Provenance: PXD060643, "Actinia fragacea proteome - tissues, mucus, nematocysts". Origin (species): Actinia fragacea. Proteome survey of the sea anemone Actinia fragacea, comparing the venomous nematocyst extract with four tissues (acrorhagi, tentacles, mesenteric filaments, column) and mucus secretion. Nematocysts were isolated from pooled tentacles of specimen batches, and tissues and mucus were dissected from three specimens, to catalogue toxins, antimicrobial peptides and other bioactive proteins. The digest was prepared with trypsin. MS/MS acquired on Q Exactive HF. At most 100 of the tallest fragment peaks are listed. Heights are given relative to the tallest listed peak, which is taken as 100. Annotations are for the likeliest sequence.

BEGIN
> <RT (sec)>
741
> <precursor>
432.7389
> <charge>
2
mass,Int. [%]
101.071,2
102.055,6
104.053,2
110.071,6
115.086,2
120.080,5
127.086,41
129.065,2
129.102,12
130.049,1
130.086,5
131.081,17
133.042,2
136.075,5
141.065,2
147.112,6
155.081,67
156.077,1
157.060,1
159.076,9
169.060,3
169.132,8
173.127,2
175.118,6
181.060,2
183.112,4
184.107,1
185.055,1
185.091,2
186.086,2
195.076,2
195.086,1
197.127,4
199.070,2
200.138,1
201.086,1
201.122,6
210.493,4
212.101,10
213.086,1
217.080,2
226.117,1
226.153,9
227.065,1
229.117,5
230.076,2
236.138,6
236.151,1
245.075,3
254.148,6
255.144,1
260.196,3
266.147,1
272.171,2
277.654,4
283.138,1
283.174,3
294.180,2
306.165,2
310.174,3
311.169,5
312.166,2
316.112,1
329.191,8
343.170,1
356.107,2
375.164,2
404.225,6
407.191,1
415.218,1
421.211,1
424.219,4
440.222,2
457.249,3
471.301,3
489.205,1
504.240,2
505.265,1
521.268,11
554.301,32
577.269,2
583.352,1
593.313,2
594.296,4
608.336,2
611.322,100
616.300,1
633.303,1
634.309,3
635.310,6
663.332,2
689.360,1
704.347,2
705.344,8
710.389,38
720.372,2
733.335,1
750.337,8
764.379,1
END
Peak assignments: Imm-Q 101.071, a2 127.086, b2 155.081, PV-CO internal 169.132, y1 175.118, QG internal 186.086, PV internal 197.127, PQ internal 226.117, a3 226.153, b3-H2O 236.138, b3 254.148, y2-NH3 255.144, y2 272.171, y5^2+ 277.654, GPQ internal 283.138, a4 283.174, y6^2+ 306.165, b4 311.169, y3-NH3 312.166, y3 329.191, y8^2+ 404.225, p-NH3^2+ 424.219, y4-NH3 440.222, y4 457.249, y5 554.301, y6-NH3 594.296, y6 611.322, y7 710.389
Candidates:
#1 GPVGPQGPR, confident, 99%
Modified residues: none | Error: +2.2 ppm | Bond coverage: 8 of 8 | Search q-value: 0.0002 | Source protein: Collagen alpha-2(IV) chain-like (LOC116303472, A0A6P8IPT2) | Order not shown by the fragments: none